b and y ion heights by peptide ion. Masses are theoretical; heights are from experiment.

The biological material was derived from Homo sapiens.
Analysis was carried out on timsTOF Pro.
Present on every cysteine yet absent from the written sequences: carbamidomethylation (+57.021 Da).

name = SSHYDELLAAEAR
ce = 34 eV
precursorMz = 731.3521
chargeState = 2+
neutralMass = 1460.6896
- 246.156|62 y_2
- 312.130|71 b_3
- 375.199|65 y_3
- 446.236|58 y_4
- 475.194|51 b_4
- 517.273|92 y_5
- 590.221|100 b_5
- 630.357|64 y_6
- 719.263|48 b_6
- 743.441|68 y_7
- 832.347|65 b_7
- 872.484|65 y_8
- 945.431|51 b_8
- 987.511|81 y_9
- 1016.468|56 b_9
- 1150.574|56 y_10
//

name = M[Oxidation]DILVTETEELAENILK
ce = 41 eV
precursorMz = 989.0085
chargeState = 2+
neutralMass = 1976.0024
- 263.070|62 b_2
- 376.154|100 b_3
- 487.324|71 y_4
- 489.238|44 b_4
- 588.306|46 b_5
- 687.404|31 y_6
- 689.354|75 b_6
- 919.444|42 b_8
- 929.530|45 y_8
- 1058.573|52 y_9
- 1288.663|13 y_11
//

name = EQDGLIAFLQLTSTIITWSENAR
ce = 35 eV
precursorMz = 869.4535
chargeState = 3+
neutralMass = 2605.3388
- 360.199|48 y_3
- 489.242|100 y_4
- 543.241|56 b_5
- 576.274|56 y_5
- 639.328|65 y_11(2+)
- 656.325|42 b_6
- 727.362|23 b_7
- 762.353|27 y_6
- 863.401|61 y_7
- 874.430|52 b_8
- 940.499|44 y_16(2+)
- 976.485|32 y_8
- 987.515|43 b_9
- 1089.569|56 y_9
//

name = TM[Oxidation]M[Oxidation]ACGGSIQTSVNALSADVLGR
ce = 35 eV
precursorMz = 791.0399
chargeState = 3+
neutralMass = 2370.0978
- 232.140|51 y_2
- 345.224|36 y_3
- 467.163|100 b_4
- 508.280|55 y_10(2+)
- 557.814|67 y_11(2+)
- 559.320|22 y_5
- 627.194|45 b_5
- 630.357|62 y_6
- 684.215|39 b_6
- 715.884|73 y_14(2+)
- 717.389|55 y_7
- 741.236|16 b_7
- 828.268|58 b_8
- 830.473|42 y_8
- 901.510|36 y_9
- 941.353|25 b_9
- 1015.553|45 y_10
- 1069.411|28 b_10
//

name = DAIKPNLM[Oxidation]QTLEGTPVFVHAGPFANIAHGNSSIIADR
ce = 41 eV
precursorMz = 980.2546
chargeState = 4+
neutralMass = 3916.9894
- 300.155|48 b_3
- 381.211|49 y_7(2+)
- 450.236|78 b_8(2+)
- 535.273|83 y_10(2+)
- 564.790|29 b_10(2+)
- 570.791|16 y_11(2+)
- 621.332|51 b_11(2+)
- 627.333|78 y_12(2+)
- 639.346|41 b_6
- 685.853|53 b_12(2+)
- 714.364|79 b_13(2+)
- 752.430|45 b_7
- 761.415|84 y_7
- 764.887|63 b_14(2+)
- 813.414|48 b_15(2+)
- 870.445|84 y_17(2+)
- 905.963|90 y_18(2+)
- 932.480|43 y_9
- 936.482|100 b_17(2+)
- 974.493|27 y_19(2+)
- 1054.546|59 b_19(2+)
- 1069.538|41 y_10
- 1128.572|49 b_10
- 1140.576|22 y_11
- 1195.622|24 y_23(2+)
- 1276.154|55 b_24(2+)
- 1395.720|18 y_27(2+)
- 1493.766|16 b_28(2+)
//

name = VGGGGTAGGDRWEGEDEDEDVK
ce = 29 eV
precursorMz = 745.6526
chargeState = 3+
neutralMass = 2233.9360
- 214.119|4 b_3
- 328.162|11 b_5
- 429.209|57 b_6
- 500.246|11 b_7
- 605.278|19 y_5
- 693.805|23 b_15(2+)
- 734.320|75 y_6
- 751.319|49 b_16(2+)
- 753.821|6 y_12(2+)
- 811.334|41 y_13(2+)
- 849.347|100 y_7
- 868.356|29 y_15(2+)
- 903.874|47 y_16(2+)
- 954.398|42 y_17(2+)
- 982.909|46 y_18(2+)
- 995.388|8 b_20(2+)
- 1011.420|35 y_19(2+)
- 1035.411|36 y_9
- 1039.930|66 y_20(2+)
- 1068.441|45 y_21(2+)
- 1164.454|17 y_10
//

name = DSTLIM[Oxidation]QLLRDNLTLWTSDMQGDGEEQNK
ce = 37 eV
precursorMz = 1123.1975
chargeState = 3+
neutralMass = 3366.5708
- 261.156|69 y_2
- 651.840|65 b_11(2+)
- 704.321|18 y_6
- 708.861|53 b_12(2+)
- 805.376|28 b_7
- 815.927|66 b_14(2+)
- 876.369|48 y_8
- 965.509|58 b_16(2+)
- 1016.033|91 b_17(2+)
- 1031.544|41 b_9
- 1117.062|72 b_19(2+)
- 1169.024|100 y_20(2+)
- 1438.575|20 y_13
//

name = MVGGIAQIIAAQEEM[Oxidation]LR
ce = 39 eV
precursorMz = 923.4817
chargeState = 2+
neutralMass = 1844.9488
- 529.280|100 b_6
- 693.324|87 y_5
- 770.423|59 b_8
- 821.382|49 y_6
- 883.507|95 b_9
- 954.544|19 b_10
- 963.456|91 y_8
- 1189.625|41 y_10
//